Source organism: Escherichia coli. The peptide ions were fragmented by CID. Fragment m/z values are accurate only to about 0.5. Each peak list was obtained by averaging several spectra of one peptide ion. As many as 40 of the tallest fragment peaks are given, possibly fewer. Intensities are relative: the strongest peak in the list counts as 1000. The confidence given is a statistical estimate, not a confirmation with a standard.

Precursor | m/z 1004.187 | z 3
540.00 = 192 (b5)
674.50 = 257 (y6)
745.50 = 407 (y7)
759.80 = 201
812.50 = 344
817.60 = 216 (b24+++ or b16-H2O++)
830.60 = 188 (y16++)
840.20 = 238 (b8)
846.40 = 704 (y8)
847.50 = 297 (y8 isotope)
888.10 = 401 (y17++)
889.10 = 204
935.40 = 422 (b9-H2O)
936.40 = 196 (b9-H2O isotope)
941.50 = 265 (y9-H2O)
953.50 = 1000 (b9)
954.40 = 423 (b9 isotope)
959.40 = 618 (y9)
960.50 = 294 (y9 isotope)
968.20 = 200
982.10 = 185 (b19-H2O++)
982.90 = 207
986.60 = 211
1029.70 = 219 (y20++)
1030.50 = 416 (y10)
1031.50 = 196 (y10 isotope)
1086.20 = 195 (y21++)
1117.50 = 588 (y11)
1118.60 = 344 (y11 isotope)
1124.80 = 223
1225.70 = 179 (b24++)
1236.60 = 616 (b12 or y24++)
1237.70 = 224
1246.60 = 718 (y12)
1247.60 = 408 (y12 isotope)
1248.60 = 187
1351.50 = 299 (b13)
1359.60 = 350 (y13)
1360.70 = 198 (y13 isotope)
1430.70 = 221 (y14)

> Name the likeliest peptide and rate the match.
Q(pyro)VEEAGDKLPADDKTAIESALTALETALK, 0.99

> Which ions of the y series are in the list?
y6, y7, y8, y9, y10, y11, y12, y13, y14, y16, y17, y20 and y21.

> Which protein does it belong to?
Chaperone protein DnaK (dnaK, P0A6Y8), residues 549 to 577.